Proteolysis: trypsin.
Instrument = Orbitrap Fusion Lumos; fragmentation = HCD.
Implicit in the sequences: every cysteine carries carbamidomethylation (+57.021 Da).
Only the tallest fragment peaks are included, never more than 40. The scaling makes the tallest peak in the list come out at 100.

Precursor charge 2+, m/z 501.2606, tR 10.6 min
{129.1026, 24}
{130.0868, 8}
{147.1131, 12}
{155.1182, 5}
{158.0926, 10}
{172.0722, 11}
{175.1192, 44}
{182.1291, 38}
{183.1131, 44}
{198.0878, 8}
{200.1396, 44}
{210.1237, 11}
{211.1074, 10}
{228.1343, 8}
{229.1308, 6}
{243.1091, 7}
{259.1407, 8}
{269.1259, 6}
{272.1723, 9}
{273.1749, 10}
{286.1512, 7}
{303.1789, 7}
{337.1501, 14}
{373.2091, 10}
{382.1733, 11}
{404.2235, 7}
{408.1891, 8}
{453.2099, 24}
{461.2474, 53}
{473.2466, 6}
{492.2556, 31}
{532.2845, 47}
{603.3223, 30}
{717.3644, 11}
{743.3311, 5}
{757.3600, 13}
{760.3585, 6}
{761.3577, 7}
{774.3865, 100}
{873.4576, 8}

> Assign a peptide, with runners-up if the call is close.
1. QVGNAAGTGAR - 99%

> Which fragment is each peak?
y1-NH3+ 158.09
internal GN 172.07
y1+ 175.12
a2+ 200.14
b2-H2O+ 210.12
b2-NH3+ 211.11
b2+ 228.13
y2-NH3+ 229.13
internal GNA 243.11
y3-NH3+ 286.15
y3+ 303.18
b4-NH3+ 382.17
y4+ 404.22
b5-NH3+ 453.21
y5+ 461.25
prec-H2O++ 492.26
y6+ 532.28
y7+ 603.32
y8+ 717.36
y9-NH3+ 757.36
y9+ 774.39
y10+ 873.46

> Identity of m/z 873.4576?
The ion y10+ gives the peak at m/z 873.4576; it corresponds to the last 10 residues (VGNAAGTGAR), charge 1+.

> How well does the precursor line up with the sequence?
Error in ppm: +1.6 (calculated m/z 501.2598).